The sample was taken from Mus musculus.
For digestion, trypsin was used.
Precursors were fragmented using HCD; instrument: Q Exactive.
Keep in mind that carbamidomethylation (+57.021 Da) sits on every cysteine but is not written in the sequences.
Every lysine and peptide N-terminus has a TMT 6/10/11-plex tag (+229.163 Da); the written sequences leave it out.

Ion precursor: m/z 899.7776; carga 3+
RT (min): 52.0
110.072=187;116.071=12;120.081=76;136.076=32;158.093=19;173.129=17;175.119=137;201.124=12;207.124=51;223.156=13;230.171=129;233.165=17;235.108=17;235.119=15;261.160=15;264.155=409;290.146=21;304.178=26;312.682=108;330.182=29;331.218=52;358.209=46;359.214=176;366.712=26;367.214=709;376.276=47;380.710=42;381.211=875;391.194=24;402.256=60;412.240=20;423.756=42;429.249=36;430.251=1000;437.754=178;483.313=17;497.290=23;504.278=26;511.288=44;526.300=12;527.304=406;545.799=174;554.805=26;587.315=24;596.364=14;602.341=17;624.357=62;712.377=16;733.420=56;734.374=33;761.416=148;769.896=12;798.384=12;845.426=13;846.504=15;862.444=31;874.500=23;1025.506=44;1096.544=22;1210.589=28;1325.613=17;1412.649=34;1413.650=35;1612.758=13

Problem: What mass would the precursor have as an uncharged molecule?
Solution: It is 2696.311 Da, since (m/z − 1.00728) × 3 gives that value.

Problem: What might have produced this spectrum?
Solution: EAPPHIFSISDNAYQFM[Oxidation]LTDR
Confidence: confident

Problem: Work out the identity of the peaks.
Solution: 110.072 -> immonium H, 120.081 -> immonium F, 136.076 -> immonium Y, 158.093 -> y(1)-NH3, 173.129 -> internal SI-CO, 175.119 -> y(1), 201.124 -> internal SI, 207.124 -> internal PH-CO, 230.171 -> whole tag, 233.165 -> internal IF-CO, 235.108 -> internal FS, 235.119 -> internal PH, 261.160 -> internal IF, 290.146 -> y(2), 331.218 -> a(1), 359.214 -> b(1), 381.211 -> b(5)++, 391.194 -> y(3), 402.256 -> a(2), 412.240 -> b(2)-H2O, 430.251 -> b(2), 437.754 -> b(6)++, 504.278 -> y(4), 511.288 -> b(7)++, 527.304 -> b(3), 545.799 -> b(8)-H2O++, 554.805 -> b(8)++, 587.315 -> y(5)-CH4SO, 596.364 -> a(4), 602.341 -> b(9)-H2O++, 624.357 -> b(4), 712.377 -> b(11)++, 733.420 -> a(5), 761.416 -> b(5), 798.384 -> y(6), 846.504 -> a(6), 862.444 -> y(7)-CH4SO, 874.500 -> b(6), 1025.506 -> y(8)-CH4SO, 1096.544 -> y(9)-CH4SO, 1210.589 -> y(10)-CH4SO, 1325.613 -> y(11)-CH4SO, 1412.649 -> y(12)-CH4SO, 1413.650 -> y(12)-CH4SO 13C, 1612.758 -> y(14)-CH4SO

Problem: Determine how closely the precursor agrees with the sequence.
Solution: The expected m/z is 899.7775, making the error +0.1 ppm.

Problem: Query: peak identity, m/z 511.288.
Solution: m/z 511.288 is due to b(7)++, that is, the first 7 residues (EAPPHIF), charge 2+.

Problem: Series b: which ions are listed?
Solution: b1, b2, b3, b4, b5, b6, b7, b8 and b11.

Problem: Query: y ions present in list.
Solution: y1, y2, y3, y4 and y6.